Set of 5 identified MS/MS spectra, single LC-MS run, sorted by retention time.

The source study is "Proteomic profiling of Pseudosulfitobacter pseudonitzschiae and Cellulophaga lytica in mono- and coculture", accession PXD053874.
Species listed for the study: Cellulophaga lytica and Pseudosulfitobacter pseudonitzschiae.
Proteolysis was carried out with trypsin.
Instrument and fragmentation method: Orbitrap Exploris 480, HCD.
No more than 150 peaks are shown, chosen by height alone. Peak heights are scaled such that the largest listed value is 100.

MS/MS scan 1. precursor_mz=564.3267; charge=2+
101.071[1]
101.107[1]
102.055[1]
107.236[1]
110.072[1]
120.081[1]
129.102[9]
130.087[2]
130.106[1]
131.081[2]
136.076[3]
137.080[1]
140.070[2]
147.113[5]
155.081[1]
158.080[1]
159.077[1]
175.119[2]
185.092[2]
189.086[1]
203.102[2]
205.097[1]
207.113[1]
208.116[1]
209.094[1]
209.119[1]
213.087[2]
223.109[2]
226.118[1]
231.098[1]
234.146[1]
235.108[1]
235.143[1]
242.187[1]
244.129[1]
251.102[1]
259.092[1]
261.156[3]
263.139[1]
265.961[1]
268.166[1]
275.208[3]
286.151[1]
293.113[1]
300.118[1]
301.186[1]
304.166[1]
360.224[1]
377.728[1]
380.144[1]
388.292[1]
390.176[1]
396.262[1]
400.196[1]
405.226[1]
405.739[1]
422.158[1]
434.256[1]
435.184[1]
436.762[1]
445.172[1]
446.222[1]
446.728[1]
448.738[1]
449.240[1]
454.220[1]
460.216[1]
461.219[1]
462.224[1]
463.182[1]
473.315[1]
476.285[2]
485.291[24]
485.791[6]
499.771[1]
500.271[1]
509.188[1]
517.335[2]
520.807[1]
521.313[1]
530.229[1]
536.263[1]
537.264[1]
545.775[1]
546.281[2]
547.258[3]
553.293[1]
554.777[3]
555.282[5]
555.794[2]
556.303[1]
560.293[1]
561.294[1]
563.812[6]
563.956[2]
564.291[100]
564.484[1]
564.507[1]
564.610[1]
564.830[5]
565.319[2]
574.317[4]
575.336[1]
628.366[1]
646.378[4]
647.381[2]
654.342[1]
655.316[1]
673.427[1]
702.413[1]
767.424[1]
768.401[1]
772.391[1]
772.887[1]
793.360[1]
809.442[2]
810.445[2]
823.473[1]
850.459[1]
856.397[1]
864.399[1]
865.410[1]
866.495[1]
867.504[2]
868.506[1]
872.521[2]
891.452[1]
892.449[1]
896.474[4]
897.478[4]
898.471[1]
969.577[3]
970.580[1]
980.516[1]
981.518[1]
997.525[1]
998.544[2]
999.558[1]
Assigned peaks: 147.11 y1 +K, 261.16 y2 +N, 360.22 y3 +V, 473.32 y4 +I, 673.43 y6 +VT, 405.74 y7^2 +H, 867.50 y8 +G, 434.26 y8^2, 998.54 y9 +M, 499.77 y9^2, 454.22 b4, 553.29 b5 +V, 654.34 b6 +T, 767.42 b7 +I, 866.50 b8 +V, 129.10 y1-18, 130.09 y1-17, 244.13 y2-17, 981.52 y9-17, 536.26 b5-17, 101.11 a1, 110.07 imm(H), 130.11 y1-18 13C, 500.27 y9^2 13C, 537.26 b5-17 13C, 868.51 y8 13C
ID: KMGHVTIVNK at M+1
Confidence in the match: 99%
Modified residues: none
Monoisotopic mass: 1125.6328 Da
Explained intensity: 12%
Backbone bonds with an ion: 9 of 9
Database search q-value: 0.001
Taxon: Cellulophaga lytica
Neutral mass: 1126.639 Da (M+1 peak)
Order not fixed by the main ion series: none

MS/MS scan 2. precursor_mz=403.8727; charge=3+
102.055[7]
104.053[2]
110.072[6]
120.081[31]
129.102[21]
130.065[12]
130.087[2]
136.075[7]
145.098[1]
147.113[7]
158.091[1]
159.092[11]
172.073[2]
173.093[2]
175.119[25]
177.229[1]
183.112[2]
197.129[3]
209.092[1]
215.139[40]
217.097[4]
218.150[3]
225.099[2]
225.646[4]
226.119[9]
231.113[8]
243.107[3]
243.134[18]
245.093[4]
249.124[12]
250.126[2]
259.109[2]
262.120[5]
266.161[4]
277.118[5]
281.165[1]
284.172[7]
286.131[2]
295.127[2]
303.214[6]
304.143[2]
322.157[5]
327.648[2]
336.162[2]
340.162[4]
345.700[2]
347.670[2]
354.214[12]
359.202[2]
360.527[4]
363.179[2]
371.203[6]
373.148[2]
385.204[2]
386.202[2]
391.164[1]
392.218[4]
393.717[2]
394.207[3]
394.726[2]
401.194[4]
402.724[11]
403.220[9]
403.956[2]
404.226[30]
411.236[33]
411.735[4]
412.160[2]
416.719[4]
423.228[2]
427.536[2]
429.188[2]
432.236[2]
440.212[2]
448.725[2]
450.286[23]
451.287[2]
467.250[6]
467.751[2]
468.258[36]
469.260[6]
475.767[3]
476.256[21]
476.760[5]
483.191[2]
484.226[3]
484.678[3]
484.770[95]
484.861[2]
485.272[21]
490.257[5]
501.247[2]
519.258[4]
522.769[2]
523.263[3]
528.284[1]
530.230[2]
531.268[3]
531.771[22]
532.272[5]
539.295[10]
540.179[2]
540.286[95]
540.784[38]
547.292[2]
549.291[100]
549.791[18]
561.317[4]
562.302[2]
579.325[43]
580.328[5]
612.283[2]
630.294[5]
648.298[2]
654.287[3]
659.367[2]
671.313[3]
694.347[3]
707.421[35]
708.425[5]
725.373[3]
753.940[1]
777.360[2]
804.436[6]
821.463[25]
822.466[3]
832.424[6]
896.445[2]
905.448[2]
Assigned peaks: 147.11 y1 +K, 284.17 y2 +H, 371.20 y3 +S, 468.26 y4 +P, 539.30 y5 +A, 725.37 y6 +W, 896.45 y8 +GN, 448.73 y8^2, 243.13 b2 +LE, 671.31 b6, 129.10 y1-18, 130.09 y1-17, 266.16 y2-18, 226.12 y4-17^2, 440.21 y8-17^2, 654.29 b6-17, 215.14 a2, 102.06 imm(E), 110.07 imm(H), 159.09 imm(W), 469.26 y4 13C
ID: LEAGNWAPSHK
Confidence in the match: 99%
Modified residues: none
Monoisotopic mass: 1208.5938 Da
Precursor mass error: +2.0 ppm
Explained intensity: 17%
Backbone bonds with an ion: 8 of 10
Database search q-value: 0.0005
Taxon: Cellulophaga lytica
Neutral mass: 1208.596 Da
Order not fixed by the main ion series: L1-E2, G4-N5

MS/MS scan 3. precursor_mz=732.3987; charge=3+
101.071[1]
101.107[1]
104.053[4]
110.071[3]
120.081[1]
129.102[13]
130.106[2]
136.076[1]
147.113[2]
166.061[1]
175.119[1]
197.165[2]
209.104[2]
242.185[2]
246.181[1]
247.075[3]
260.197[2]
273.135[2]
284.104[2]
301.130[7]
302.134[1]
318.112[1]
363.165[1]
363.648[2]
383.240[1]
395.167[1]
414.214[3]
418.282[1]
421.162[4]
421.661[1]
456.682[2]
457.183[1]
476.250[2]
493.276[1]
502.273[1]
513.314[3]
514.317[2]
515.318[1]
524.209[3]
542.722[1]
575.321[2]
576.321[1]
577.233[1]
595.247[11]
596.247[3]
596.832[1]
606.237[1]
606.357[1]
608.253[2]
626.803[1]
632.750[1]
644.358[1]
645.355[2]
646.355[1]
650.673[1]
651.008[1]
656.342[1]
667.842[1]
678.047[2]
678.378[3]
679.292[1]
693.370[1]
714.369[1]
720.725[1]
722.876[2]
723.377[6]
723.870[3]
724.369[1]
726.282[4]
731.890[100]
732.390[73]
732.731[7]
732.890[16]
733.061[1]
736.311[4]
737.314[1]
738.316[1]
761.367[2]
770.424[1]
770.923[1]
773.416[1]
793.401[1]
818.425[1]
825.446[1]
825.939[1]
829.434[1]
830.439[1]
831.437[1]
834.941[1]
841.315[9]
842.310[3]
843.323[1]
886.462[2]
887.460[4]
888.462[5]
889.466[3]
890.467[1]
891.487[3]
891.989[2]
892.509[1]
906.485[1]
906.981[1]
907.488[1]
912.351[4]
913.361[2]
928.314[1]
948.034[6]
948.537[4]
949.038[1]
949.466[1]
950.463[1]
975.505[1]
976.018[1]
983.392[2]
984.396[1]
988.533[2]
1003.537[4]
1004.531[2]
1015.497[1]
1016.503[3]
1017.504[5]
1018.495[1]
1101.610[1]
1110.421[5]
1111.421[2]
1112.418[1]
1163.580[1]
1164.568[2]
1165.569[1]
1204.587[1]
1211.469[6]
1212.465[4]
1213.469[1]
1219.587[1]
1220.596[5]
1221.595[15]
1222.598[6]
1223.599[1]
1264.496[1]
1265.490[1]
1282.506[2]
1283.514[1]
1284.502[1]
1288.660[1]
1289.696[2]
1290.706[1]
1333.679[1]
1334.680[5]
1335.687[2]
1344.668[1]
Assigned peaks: 147.11 y1 +K, 246.18 y2 +V, 383.24 y3 +H, 693.37 y5 +FY, 1003.54 y8 +PNV, 502.27 y8^2, 770.42 y13^2, 834.94 y14^2 +E, 891.49 y15^2 +L, 948.03 y16^2 +L, 678.05 y17^3 +H, 301.13 b2 +YH, 414.21 b3 +L, 656.34 b5 +LE, 793.40 b6 +H, 906.49 b7 +I, 596.83 b10^2 +GTK, 1289.70 b11 +P, 645.36 b11^2, 825.45 b14^2 +NVF, 975.51 b16^2 +YH, 129.10 y1-18, 273.14 a2, 493.28 HLLE internal, 101.11 imm(K), 110.07 imm(H), 120.08 imm(F), 136.08 imm(Y), 130.11 y1-18 13C, 302.13 b2 13C, 678.38 y17^3 13C, 770.92 y13^2 13C, 891.99 y15^2 13C, 907.49 b7 13C, 948.54 y16^2 13C, 949.04 y16^2 13C2, 1004.53 y8 13C, 1290.71 b11 13C
ID: YHLLEHIGTKPNVFYHVK
Confidence in the match: 99%
Modified residues: none
Monoisotopic mass: 2194.1687 Da
Precursor mass error: +2.5 ppm
Explained intensity: 17%
Backbone bonds with an ion: 14 of 17
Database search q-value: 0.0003
Taxon: Cellulophaga lytica
Neutral mass: 2194.174 Da
Order not fixed by the main ion series: G8-K10, N12-V13

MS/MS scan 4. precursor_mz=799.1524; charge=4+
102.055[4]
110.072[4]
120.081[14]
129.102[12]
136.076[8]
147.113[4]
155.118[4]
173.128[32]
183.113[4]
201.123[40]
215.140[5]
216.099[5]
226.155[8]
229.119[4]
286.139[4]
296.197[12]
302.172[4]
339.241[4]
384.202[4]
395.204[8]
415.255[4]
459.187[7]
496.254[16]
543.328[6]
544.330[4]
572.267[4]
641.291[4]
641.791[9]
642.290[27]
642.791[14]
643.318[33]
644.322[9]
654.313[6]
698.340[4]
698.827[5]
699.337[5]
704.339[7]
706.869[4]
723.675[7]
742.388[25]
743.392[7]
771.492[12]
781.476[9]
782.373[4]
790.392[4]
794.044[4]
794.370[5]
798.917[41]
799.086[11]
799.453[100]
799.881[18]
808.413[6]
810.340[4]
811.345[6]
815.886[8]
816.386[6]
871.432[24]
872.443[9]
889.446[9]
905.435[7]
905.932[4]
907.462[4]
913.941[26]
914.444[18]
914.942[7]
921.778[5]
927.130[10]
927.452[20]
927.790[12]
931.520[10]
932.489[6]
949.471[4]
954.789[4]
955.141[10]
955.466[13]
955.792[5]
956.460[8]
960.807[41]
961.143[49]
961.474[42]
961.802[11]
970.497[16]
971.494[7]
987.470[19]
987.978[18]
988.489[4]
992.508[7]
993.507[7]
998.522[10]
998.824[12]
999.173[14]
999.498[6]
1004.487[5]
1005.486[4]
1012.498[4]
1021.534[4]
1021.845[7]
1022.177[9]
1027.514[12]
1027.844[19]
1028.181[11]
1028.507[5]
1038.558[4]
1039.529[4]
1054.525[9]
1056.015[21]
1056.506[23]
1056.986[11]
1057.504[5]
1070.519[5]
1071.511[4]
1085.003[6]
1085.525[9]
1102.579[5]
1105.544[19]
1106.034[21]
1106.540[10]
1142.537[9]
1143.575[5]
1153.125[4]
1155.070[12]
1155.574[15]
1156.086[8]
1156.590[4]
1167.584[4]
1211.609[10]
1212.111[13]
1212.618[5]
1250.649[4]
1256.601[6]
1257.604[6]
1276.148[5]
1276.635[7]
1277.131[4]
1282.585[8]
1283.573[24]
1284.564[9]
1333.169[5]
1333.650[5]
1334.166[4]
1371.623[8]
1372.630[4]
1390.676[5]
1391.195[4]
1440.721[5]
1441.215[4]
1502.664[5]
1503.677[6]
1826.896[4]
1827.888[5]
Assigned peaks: 395.20 y3 +GYR, 496.25 y4 +T, 643.32 y5 +F, 742.39 y6 +V, 871.43 y7 +E, 970.50 y8 +V, 1085.53 y9 +D, 1142.54 y10 +G, 1256.60 y11 +N, 1371.62 y12 +D, 1502.66 y13 +M, 815.89 y14^2 +K, 1826.90 y16 +PV, 913.94 y16^2, 987.47 y17^2 +F, 1056.02 y18^2 +H, 704.34 y18^3, 1105.54 y19^2 +V, 1155.07 y20^2 +V, 1211.61 y21^2 +L, 1333.17 y23^2 +NE, 927.13 y24^3 +N, 1440.72 y25^2 +T, 960.81 y25^3, 1027.51 y27^3 +SI, 201.12 b2 +LS, 415.26 b4 +IT, 1276.15 b23^2, 905.44 y16-17^2, 183.11 b2-18, 296.20 b3-18, 1391.20 b25-18^2, 173.13 a2, 215.14 IT internal, 216.10 TN internal, 229.12 VE internal, 302.17 SIT internal, 384.20 VHF internal, 459.19 TNNE internal, 102.06 imm(E), 110.07 imm(H), 120.08 imm(F), 136.08 imm(Y), 644.32 y5 13C, 743.39 y6 13C, 816.39 y14^2 13C, 905.93 y16-17^2 13C, 914.44 y16^2 13C, 914.94 y16^2 13C2, 961.14 y25^3 13C, 961.47 y25^3 13C2, 961.80 y25^3 13C3, 971.49 y8 13C, 987.98 y17^2 13C, 1027.84 y27^3 13C, 1028.18 y27^3 13C2, 1028.51 y27^3 13C3, 1155.57 y20^2 13C, 1156.09 y20^2 13C2, 1156.59 y20^2 13C3, 1212.11 y21^2 13C, 1212.62 y21^2 13C2, 1257.60 y11 13C, 1372.63 y12 13C, 1441.22 y25^2 13C, 1503.68 y13 13C, 1827.89 y16 13C
ID: LSITNNELVVHFPVKMDNGDVEVFTGYR
Confidence in the match: 90%
Modified residues: none
Monoisotopic mass: 3192.5914 Da
Precursor mass error: -3.4 ppm
Explained intensity: 52%
Backbone bonds with an ion: 23 of 27
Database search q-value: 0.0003
Taxon: Cellulophaga lytica
Neutral mass: 3192.580 Da
Order not fixed by the main ion series: N6-E7, P13-V14, G26-R28

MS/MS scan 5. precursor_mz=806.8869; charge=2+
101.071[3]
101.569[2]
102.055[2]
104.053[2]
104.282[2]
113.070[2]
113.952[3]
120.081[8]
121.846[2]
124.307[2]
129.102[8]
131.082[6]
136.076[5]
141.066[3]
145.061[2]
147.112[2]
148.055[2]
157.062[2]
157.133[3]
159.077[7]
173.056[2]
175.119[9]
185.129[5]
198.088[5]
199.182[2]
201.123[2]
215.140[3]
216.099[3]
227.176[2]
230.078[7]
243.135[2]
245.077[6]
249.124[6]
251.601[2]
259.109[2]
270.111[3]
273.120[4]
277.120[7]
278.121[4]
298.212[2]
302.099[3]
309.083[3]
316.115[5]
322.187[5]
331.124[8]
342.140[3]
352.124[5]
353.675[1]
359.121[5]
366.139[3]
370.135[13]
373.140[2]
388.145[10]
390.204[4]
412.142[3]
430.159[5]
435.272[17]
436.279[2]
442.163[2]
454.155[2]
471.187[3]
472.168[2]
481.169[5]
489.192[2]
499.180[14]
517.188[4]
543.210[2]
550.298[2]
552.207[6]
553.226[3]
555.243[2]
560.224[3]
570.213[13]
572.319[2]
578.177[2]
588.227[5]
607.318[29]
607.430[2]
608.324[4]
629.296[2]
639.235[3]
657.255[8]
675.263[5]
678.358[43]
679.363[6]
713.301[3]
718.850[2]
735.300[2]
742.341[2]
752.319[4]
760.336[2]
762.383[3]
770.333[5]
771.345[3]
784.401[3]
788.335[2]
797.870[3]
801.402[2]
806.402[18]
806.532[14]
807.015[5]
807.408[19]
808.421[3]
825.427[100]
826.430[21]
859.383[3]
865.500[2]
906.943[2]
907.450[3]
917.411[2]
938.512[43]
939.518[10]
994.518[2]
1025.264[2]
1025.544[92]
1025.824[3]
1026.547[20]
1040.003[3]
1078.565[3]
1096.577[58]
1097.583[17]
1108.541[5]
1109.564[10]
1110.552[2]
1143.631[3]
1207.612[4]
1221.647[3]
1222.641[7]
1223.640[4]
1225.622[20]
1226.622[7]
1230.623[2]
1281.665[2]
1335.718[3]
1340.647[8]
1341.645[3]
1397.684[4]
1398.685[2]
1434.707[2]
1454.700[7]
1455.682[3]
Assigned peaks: 175.12 y1 +R, 322.19 y2 +F, 435.27 y3 +L, 550.30 y4 +D, 607.32 y5 +G, 678.36 y6 +A, 825.43 y7 +F, 938.51 y8 +I, 1025.54 y9 +S, 1096.58 y10 +A, 1225.62 y11 +E, 1340.65 y12 +D, 1397.68 y13 +G, 1454.70 y14 +G, 159.08 b2 +GT, 216.10 b3 +G, 273.12 b4 +G, 388.15 b5 +D, 517.19 b6 +E, 588.23 b7 +A, 675.26 b8 +S, 788.34 b9 +I, 1078.57 y10-18, 1207.61 y11-18, 718.85 y14-18^2, 141.07 b2-18, 198.09 b3-18, 370.14 b5-18, 499.18 b6-18, 570.21 b7-18, 657.26 b8-18, 770.33 b9-18, 917.41 b10-18, 131.08 a2, 489.19 a6, 797.87 prec-18^2, 145.06 GD-28 internal, 173.06 GD internal, 201.12 SI internal, 230.08 GGD internal, 245.08 DE internal, 302.10 GDE internal, 316.12 DEA internal, 331.12 TGGD internal, 359.12 GGDE internal, 102.06 imm(E), 120.08 imm(F), 436.28 y3 13C, 608.32 y5 13C, 679.36 y6 13C, 826.43 y7 13C, 939.52 y8 13C, 1026.55 y9 13C, 1097.58 y10 13C, 1226.62 y11 13C, 1341.65 y12 13C, 1398.69 y13 13C
ID: GTGGDEASIFAGDLFR
Confidence in the match: 99%
Modified residues: none
Monoisotopic mass: 1611.7529 Da
Precursor mass error: +3.9 ppm
Explained intensity: 70%
Backbone bonds with an ion: 14 of 15
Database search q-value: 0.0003
Taxon: Cellulophaga lytica
Neutral mass: 1611.759 Da
Order not fixed by the main ion series: G1-T2